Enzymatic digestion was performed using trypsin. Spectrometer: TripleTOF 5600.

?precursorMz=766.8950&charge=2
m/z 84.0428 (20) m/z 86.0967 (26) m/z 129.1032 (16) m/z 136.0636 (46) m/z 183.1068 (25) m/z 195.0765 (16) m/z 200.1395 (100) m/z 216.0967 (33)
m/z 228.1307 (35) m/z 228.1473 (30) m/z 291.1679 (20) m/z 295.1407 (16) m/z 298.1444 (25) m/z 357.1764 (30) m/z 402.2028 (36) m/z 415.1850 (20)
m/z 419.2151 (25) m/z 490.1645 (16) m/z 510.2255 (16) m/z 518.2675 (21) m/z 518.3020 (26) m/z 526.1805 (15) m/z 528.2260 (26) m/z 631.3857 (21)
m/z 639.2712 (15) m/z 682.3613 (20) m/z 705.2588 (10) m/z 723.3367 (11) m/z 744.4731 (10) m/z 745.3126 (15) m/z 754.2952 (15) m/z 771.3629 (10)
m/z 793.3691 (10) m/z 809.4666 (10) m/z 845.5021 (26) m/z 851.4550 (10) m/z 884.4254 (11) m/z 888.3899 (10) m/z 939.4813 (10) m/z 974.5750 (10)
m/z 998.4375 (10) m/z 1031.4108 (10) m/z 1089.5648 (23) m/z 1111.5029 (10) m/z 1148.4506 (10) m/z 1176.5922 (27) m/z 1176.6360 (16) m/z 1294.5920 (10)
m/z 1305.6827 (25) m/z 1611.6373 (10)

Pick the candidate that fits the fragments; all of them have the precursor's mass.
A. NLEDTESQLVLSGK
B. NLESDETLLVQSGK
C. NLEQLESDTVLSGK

B. Matched fragment ions of the b and y series: 5 for A, 9 for B and 4 for C.

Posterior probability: 0.99
Matched peaks: {"y3+": 291.1679, "y5+": 518.3020, "y6+": 631.3857, "y7+": 744.4731, "y8+": 845.5021, "y10+": 1089.5648, "y11+": 1176.5922, "b2+": 228.1307, "b3+": 357.1764, "y1-H2O+": 129.1032, "y4-NH3+": 402.2028, "a2+": 200.1395, "imm E-H2O": 84.0428, "imm L/I": 86.0967}